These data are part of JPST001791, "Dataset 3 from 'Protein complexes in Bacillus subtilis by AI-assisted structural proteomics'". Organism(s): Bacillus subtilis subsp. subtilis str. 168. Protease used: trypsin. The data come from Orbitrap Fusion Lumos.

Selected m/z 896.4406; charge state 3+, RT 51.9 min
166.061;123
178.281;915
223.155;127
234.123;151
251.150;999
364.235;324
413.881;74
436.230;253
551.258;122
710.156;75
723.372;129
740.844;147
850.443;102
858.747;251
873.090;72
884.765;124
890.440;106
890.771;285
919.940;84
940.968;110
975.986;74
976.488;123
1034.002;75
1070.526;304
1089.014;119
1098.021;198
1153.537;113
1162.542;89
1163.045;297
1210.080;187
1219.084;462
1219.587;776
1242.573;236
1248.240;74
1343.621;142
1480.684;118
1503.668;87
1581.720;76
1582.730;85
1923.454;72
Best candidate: LHLEEDAGKLTHTGDGYSLVDFNR
Confidence in the match: 99%
Chemical formula: C117H179N33O40 | Precursor error: +0.5 ppm | Share of listed intensity explained: 72% | Bond coverage: 13 of 23 | Residues whose order the peaks leave open: E5-D6, A7-L10, G14-D15, G16-Y17, S18-V20, F22-R24
Annotation:
a2: 223.155
b2: 251.150
b3: 364.235
y3: 436.230
y4: 551.258
b13++: 723.372
y13++: 740.844
y7: 850.443
y23+++: 858.747
precursor-H2O+++: 890.440
precursor-NH3+++: 890.771
y18++: 975.986
y18++ 13C: 976.488
y9: 1070.526
y20-H2O++: 1089.014
y20++: 1098.021
y21-H2O++: 1153.537
y21++: 1162.542
y22-H2O++: 1210.080
y22++: 1219.084
y22++ 13C: 1219.587
y11: 1242.573
y12: 1343.621
y13: 1480.684
y14: 1581.720
y14 13C: 1582.730